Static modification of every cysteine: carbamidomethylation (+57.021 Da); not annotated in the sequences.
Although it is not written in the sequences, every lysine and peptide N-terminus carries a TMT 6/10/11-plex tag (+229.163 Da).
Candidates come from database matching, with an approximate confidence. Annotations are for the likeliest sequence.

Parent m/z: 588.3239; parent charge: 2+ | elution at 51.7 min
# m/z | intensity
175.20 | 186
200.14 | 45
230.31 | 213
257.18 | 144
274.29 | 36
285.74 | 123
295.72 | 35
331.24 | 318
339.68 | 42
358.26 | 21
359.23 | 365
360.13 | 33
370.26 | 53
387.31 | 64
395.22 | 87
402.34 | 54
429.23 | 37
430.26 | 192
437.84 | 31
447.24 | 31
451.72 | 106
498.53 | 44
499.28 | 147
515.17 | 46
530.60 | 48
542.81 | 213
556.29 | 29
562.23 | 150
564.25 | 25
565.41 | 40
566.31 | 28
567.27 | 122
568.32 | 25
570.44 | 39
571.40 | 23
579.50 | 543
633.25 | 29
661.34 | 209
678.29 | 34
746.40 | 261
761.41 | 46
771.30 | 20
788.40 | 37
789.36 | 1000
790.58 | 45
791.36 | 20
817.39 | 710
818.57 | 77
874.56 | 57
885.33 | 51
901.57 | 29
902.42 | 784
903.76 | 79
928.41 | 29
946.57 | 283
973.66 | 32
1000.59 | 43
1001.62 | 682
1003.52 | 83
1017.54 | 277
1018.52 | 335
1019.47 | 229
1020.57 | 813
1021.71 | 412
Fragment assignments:
y1 175.20
y2 274.29
y3 387.31
y6 746.40
y7 817.39
b1 359.23
b2 430.26
b4 661.34
b5 789.36
b6 902.42
b7 1001.62
y2-NH3 257.18
y3-NH3 370.26
b5-H2O 771.30
a1 331.24
a2 402.34
a3 562.23
a5 761.41
a6 874.56
precursor-H2O^2 579.50
b1+i 360.13
y7+i 818.57
Likeliest peptide: EACAQIVR
Chance of being right: 99%
Lower-ranked matches: none close
PTMs: only the fixed ones; Chemical formula: C46[13C]4H87N14[15N]O15S; Calculated monoisotopic mass: 1174.6331 Da; Error: +0.1 ppm; Explained intensity: 57%; Backbone bonds with an ion: 6 of 7; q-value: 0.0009; Species: Paratrimastix pyriformis

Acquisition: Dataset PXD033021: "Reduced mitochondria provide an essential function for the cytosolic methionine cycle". This sample is of Paratrimastix pyriformis origin. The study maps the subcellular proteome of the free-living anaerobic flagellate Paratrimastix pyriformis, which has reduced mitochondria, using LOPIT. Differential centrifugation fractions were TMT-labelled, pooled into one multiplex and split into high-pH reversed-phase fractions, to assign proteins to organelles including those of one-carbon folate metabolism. Sample conditions: material: cells; tmt channels: differential centrifugation subcellular fractions (LOPIT). Cleaved with trypsin. MS2 spectra: CID, acquired on Orbitrap Fusion. The fragment scans are low resolution (about ±0.5 m/z).